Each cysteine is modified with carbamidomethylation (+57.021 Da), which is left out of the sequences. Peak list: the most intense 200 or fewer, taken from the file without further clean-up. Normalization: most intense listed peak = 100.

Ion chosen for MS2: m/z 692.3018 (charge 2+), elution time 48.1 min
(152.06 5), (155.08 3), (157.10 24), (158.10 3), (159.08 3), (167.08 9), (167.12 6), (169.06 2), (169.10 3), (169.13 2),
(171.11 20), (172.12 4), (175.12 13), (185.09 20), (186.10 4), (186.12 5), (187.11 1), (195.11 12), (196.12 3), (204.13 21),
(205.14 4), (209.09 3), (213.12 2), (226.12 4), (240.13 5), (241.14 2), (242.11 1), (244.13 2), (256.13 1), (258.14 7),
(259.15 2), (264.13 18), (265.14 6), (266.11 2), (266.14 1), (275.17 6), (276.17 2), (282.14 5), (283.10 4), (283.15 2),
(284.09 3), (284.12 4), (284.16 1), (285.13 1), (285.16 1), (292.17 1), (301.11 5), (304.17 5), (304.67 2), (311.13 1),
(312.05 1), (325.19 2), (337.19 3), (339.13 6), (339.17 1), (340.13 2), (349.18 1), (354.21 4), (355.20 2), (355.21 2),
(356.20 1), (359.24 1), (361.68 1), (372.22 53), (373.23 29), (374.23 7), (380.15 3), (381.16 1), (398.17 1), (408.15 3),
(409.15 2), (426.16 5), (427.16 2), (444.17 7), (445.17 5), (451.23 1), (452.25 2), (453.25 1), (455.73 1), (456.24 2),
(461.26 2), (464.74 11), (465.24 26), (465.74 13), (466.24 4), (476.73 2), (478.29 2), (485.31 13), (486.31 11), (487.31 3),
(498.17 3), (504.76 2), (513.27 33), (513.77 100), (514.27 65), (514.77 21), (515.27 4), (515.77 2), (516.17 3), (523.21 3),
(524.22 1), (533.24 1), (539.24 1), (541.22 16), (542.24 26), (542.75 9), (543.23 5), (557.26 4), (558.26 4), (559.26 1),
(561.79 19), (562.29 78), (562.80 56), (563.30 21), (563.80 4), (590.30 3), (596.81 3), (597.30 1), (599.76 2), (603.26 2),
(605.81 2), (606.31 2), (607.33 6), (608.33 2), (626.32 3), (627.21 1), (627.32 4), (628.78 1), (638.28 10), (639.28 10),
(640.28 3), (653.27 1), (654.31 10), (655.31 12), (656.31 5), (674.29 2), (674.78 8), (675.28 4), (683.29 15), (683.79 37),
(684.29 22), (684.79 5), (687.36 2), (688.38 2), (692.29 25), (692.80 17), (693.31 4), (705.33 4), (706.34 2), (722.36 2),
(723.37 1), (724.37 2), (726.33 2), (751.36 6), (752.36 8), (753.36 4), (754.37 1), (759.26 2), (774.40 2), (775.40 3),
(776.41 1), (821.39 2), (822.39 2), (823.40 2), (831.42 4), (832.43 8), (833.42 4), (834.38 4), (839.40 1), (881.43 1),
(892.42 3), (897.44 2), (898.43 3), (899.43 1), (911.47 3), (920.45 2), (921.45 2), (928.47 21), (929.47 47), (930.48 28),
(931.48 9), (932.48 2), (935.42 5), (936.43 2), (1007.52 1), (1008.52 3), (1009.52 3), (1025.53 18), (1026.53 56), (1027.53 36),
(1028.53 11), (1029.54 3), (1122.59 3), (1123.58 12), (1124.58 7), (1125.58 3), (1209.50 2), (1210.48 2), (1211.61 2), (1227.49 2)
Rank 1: QGDMTEDEFRR
Probability: 90%
PTMs: none; Calculated monoisotopic mass: 1382.5885 Da; Intensity explained: 11%; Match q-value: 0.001; Source protein: Replicative DNA helicase (dnaB, Q5LQ41); Position in protein: 292-302; Residues the ladder does not order: Q1-G2, T5-E6, F9-R10
Assignments: p-17^2+ = 683.79, y8^2+ = 542.24, p-17^2+ M+1 = 684.29, p-18^2+ = 683.29, y1 = 175.12, y4 = 607.33, p-17^2+ M+2 = 684.79, b3 = 301.11, y7-17 = 935.42, b3-18 = 283.10, y5-17 = 705.33, y6-17 = 834.38, y4-17 = 590.30, b5-17 = 516.17, b7-18 = 759.26, y9^2+ = 599.76, y3 = 478.29, y7^2+ = 476.73, y7-17 M+1 = 936.43, b2-17 = 169.06, y4 M+1 = 608.33, y3-17 = 461.26, y5 = 722.36, y5-17 M+1 = 706.34, y8-18^2+ = 533.24, y5^2+ = 361.68

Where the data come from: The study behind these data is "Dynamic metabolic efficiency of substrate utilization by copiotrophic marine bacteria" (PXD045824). Species listed for the study: Alteromonas macleodii and Ruegeria pomeroyi DSS-3. The sample: strain: DSS-3; material: cells; medium: glucose + acetate. The enzyme used for digestion was trypsin. The data come from Orbitrap Fusion.